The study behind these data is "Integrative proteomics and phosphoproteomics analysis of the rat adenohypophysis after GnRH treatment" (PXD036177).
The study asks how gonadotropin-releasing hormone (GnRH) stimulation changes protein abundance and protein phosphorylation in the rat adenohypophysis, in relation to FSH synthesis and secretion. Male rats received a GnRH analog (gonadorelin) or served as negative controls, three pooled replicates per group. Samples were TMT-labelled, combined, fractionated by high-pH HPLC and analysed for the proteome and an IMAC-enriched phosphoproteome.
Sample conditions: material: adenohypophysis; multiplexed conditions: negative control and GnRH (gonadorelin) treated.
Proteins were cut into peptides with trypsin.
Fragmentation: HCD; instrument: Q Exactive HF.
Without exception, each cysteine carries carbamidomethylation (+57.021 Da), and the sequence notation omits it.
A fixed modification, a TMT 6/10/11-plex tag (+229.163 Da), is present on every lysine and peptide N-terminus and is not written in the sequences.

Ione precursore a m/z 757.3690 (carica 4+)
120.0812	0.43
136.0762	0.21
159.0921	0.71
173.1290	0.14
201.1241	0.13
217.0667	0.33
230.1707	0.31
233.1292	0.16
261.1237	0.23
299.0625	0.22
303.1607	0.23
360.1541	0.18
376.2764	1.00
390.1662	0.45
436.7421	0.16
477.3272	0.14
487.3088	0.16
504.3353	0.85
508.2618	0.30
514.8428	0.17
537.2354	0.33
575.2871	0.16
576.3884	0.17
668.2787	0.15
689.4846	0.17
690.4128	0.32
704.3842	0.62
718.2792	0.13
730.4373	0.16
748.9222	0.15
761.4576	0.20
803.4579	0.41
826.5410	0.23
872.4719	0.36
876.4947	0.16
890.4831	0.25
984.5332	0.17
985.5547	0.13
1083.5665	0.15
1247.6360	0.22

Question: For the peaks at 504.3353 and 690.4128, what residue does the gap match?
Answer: The residue mass of tryptophan (W) is 186.0793, which matches the gap of 186.0775.

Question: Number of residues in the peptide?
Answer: 21 amino acid residues.

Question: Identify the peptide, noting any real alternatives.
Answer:
#1 DYPVVSIEDPFDQDDWDAWQK (confidence 99%)

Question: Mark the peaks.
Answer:
ion	m/z
Imm-F	120.0812
Imm-Y	136.0762
Imm-W	159.0921
int. SI-CO	173.1290
int. SI	201.1241
cleaved tag	230.1707
int. YP-CO	233.1292
int. YP	261.1237
int. DPF	360.1541
y1+	376.2764
y2-NH3+	487.3088
y2+	504.3353
b2+	508.2618
y3+	690.4128
b4+	704.3842
y4+	761.4576
b5+	803.4579
b6-H2O+	872.4719
b6+	890.4831
b7-H2O+	985.5547
b9+	1247.6360

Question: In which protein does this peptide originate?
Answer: Alpha-enolase (Eno1, P04764), residues 286 to 306; it is shared, with other genes numbering 2.

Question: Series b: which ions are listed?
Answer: b2, b4, b5, b6 and b9.

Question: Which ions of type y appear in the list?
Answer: y1, y2, y3 and y4.

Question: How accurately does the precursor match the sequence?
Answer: The error is +2.7 ppm, given a calculated m/z of 757.3670.